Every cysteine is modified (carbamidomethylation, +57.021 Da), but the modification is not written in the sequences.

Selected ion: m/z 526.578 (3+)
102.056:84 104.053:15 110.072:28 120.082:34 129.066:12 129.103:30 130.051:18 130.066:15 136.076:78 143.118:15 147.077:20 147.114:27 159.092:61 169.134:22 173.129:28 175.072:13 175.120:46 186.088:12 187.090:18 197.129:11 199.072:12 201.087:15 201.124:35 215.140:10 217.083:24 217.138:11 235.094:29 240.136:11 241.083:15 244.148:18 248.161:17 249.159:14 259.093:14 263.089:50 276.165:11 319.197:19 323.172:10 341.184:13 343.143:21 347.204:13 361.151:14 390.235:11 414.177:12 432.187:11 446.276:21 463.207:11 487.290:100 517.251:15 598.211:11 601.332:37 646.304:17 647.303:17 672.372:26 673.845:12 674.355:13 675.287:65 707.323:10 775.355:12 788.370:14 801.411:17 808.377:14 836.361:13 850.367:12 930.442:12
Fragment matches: y1 +K at 147.114; y2 +T at 248.161; y3 +A at 319.197; y4 +A at 390.235; y5 +P at 487.290; y5^2+ at 244.148; y6 +N at 601.332; y7 +A at 672.372; y8 +E at 801.411; y9 +E at 930.442; b2 +SS at 175.072; b3 +W at 361.151; b4 +A at 432.187; y1-H2O at 129.103; b3-H2O at 343.143; b4-H2O at 414.177; a2 at 147.077; internal PAA at 240.136; internal PAAT at 341.184; imm E at 102.056; imm W at 159.092
Peptide call: SSWASEEEANPAATK (0.99)
Modified residues: none
Monoisotopic mass: 1576.7005 Da
Bond coverage: 12 of 14
Source protein: Huntingtin (HTT, P42858)
Taxon: Homo sapiens
Observed mass: 1576.712 Da

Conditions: Sampled organism(s): Homo sapiens. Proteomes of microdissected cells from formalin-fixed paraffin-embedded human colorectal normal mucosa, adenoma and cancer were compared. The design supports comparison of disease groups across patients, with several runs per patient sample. The proteins had been digested by trypsin. The fragments were produced by HCD.